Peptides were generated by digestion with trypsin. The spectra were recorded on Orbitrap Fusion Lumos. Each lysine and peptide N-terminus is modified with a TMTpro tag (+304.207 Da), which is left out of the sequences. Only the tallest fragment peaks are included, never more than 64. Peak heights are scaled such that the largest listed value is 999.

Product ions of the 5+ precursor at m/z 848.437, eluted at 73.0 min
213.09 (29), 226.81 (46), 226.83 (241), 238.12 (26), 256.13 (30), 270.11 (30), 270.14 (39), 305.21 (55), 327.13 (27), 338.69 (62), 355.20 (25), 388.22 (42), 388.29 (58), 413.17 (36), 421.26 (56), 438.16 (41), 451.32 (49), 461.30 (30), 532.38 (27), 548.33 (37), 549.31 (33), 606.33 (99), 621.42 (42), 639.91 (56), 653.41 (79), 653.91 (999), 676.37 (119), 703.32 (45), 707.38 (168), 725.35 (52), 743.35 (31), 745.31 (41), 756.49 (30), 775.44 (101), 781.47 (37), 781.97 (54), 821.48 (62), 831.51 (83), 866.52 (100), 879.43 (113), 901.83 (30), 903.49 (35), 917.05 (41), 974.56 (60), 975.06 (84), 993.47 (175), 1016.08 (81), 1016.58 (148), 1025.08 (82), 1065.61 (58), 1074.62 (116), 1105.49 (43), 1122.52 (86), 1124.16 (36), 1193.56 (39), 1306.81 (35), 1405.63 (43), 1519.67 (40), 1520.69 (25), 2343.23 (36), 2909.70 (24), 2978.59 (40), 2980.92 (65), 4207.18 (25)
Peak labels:
213.09	internal-PD
238.12	internal-PGT-H2O
256.13	internal-PGT
270.11	internal-GPD
305.21	tag ion
327.13	internal-GGPD
355.20	internal-PGTV
413.17	internal-PDAE
421.26	y(3)
532.38	internal-VK
549.31	y(4)
606.33	y(5)
653.91	b(6)++
676.37	b(3)
703.32	y(13)++
707.38	y(6)
775.44	b(4)
781.47	b(9)++
781.97	b(9)++ isotope
866.52	b(11)++
879.43	y(8)
917.05	b(12)++
974.56	b(13)++
975.06	b(13)++ isotope
993.47	y(9)
1016.08	b(14)-H2O++
1016.58	b(14)-H2O++ isotope
1025.08	b(14)++
1065.61	b(15)-H2O++
1074.62	b(15)++
1105.49	y(10)-NH3
1122.52	y(10)
1124.16	b(16)++
1193.56	y(11)
1306.81	b(6)
1405.63	y(13)
1519.67	y(15)
Best match: GWQVVKPGTVATDTVVNTGAEGGPDAENGDTGQFVR (99%)
Molecular formula: C171[13C]14H291N47[15N]4O62
Theoretical neutral mass: 4237.1537 Da
Bonds covered: 20 of 35
Precursor neutral mass: 4237.149 Da
Order not shown by the fragments: G1-Q3, V5-K6, P7-T9, V10-A11, N17-E21, P24-D25, G29-D30, F34-R36